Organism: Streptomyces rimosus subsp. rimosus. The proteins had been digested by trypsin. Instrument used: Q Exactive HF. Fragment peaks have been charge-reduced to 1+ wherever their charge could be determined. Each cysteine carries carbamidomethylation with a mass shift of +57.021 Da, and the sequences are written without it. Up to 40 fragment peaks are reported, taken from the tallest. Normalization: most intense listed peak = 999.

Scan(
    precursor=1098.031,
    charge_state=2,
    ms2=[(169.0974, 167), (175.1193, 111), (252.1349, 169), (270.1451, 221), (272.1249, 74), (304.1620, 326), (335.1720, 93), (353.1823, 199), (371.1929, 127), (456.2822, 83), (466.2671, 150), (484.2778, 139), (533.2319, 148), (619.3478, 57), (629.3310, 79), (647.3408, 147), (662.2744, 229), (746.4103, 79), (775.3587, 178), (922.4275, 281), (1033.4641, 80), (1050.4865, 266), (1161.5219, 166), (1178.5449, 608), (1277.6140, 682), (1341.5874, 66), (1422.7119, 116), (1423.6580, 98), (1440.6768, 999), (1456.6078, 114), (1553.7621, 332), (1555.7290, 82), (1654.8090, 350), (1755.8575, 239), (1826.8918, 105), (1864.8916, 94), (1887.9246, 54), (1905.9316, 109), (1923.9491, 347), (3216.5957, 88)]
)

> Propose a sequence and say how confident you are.
DGVPATTLYVQQFIENDER
ID confidence: 99%

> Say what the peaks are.
y11	1440.6768
y10	1277.6140
y9	1178.5449
y13	1654.8090
y16	1923.9491
y12	1553.7621
y2	304.1620
y7	922.4275
y8	1050.4865
y14	1755.8575
y5	662.2744
int PAT	270.1451
y6	775.3587
int PAT-H2O	252.1349
int PA	169.0974
y9-NH3	1161.5219
y4	533.2319
int PATTLY	647.3408
int PATTL	484.2778
int PATT	371.1929
y1	175.1193
y16-H2O	1905.9316
y15	1826.8918
y11-NH3	1423.6580
y8-NH3	1033.4641
b3	272.1249

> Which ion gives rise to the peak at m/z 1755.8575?
m/z 1755.8575 = y14; the last 14 residues (TTLYVQQFIENDER), charge 1+.

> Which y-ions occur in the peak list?
y1, y2, y4, y5, y6, y7, y8, y9, y10, y11, y12, y13, y14, y15 and y16.

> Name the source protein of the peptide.
TrmH family tRNA/rRNA methyltransferase (SRIMR7_16350, A0ABY3Z2I3), residues 89 to 107.

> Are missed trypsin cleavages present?
None were missed.